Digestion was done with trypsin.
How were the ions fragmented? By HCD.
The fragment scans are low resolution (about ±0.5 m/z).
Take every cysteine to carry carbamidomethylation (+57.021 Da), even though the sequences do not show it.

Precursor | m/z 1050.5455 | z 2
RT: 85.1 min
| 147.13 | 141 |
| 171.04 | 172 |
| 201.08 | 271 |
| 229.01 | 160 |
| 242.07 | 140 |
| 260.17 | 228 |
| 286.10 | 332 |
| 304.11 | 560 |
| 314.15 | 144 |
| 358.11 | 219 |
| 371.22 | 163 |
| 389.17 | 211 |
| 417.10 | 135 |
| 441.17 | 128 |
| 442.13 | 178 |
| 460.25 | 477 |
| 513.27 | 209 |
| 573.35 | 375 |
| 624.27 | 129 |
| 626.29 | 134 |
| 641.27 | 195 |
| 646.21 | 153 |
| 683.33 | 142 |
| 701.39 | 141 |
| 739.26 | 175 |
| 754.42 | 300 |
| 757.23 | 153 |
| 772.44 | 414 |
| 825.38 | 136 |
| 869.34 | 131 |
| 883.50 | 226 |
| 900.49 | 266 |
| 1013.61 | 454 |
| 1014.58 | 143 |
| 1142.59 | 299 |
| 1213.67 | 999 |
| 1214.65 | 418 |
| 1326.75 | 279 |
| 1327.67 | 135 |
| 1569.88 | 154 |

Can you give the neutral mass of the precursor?
From (m/z − 1.00728) × 2 we get 2099.076 Da.

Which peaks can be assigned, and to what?
1213.67 -> y(11), 304.11 -> b(3), 460.25 -> y(4), 1013.61 -> y(9), 1214.65 -> y(11) 13C, 772.44 -> y(7), 573.35 -> y(5), 286.10 -> b(3)-H2O, 754.42 -> y(7)-H2O, 1142.59 -> y(10), 1326.75 -> y(12), 900.49 -> y(8), 260.17 -> y(2), 883.50 -> y(8)-NH3, 389.17 -> y(3) or a(4), 513.27 -> b(5)-H2O, 171.04 -> b(2)-H2O, 371.22 -> y(3)-H2O, 1569.88 -> y(14), 646.21 -> b(6), 757.23 -> b(7)-NH3, 1014.58 -> y(9) 13C, 683.33 -> y(6)-H2O, 147.13 -> y(1), 701.39 -> y(6), 417.10 -> b(4), 1327.67 -> y(12) 13C, 869.34 -> b(8)-H2O

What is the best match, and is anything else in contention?
STDLNDQIAELQAQIAELK
How sure: very high